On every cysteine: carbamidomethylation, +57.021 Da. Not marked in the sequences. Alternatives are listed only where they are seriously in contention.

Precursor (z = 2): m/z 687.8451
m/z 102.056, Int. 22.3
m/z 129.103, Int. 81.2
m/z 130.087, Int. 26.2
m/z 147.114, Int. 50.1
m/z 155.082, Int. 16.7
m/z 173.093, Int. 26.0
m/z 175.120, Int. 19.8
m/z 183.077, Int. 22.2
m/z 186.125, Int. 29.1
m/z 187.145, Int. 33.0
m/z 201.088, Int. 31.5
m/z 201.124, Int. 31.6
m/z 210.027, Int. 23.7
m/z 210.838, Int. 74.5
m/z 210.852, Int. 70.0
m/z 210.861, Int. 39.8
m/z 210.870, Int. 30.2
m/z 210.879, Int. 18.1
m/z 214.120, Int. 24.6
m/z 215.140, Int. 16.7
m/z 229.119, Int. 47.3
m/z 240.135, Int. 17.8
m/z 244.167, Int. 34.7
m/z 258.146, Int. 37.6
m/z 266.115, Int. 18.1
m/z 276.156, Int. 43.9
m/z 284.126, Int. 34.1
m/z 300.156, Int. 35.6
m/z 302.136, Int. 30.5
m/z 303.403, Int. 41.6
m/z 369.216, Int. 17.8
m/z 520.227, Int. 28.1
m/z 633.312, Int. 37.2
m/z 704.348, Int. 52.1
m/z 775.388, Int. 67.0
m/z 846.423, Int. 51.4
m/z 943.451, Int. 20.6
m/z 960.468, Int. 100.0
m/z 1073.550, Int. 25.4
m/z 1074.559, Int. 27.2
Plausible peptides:
1) EATLNAAALDEEK	0.99
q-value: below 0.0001
Assignments:
m/z 102.056, Int. 22.3 a1
m/z 129.103, Int. 81.2 y1-H2O
m/z 130.087, Int. 26.2 y1-NH3
m/z 147.114, Int. 50.1 y1
m/z 155.082, Int. 16.7 unknown
m/z 173.093, Int. 26.0 a2
m/z 175.120, Int. 19.8 unknown
m/z 183.077, Int. 22.2 b2-H2O
m/z 186.125, Int. 29.1 unknown
m/z 187.145, Int. 33.0 TL-CO internal
m/z 201.088, Int. 31.5 b2
m/z 201.124, Int. 31.6 LD-CO internal
m/z 210.027, Int. 23.7 unknown
m/z 210.838, Int. 74.5 unknown
m/z 210.852, Int. 70.0 unknown
m/z 210.861, Int. 39.8 unknown
m/z 210.870, Int. 30.2 unknown
m/z 210.879, Int. 18.1 unknown
m/z 214.120, Int. 24.6 AAA internal
m/z 215.140, Int. 16.7 TL internal
m/z 229.119, Int. 47.3 LD internal
m/z 240.135, Int. 17.8 unknown
m/z 244.167, Int. 34.7 unknown
m/z 258.146, Int. 37.6 y2-H2O
m/z 266.115, Int. 18.1 unknown
m/z 276.156, Int. 43.9 y2
m/z 284.126, Int. 34.1 b3-H2O
m/z 300.156, Int. 35.6 ALD internal
m/z 302.136, Int. 30.5 b3
m/z 303.403, Int. 41.6 unknown
m/z 369.216, Int. 17.8 unknown
m/z 520.227, Int. 28.1 y4
m/z 633.312, Int. 37.2 y5
m/z 704.348, Int. 52.1 y6
m/z 775.388, Int. 67.0 y7
m/z 846.423, Int. 51.4 y8
m/z 943.451, Int. 20.6 unknown
m/z 960.468, Int. 100.0 y9
m/z 1073.550, Int. 25.4 y10
m/z 1074.559, Int. 27.2 y10 isotope

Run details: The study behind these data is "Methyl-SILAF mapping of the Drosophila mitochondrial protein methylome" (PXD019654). Taxonomy: Drosophila melanogaster. Protein cleavage by trypsin. Fragmentation by HCD.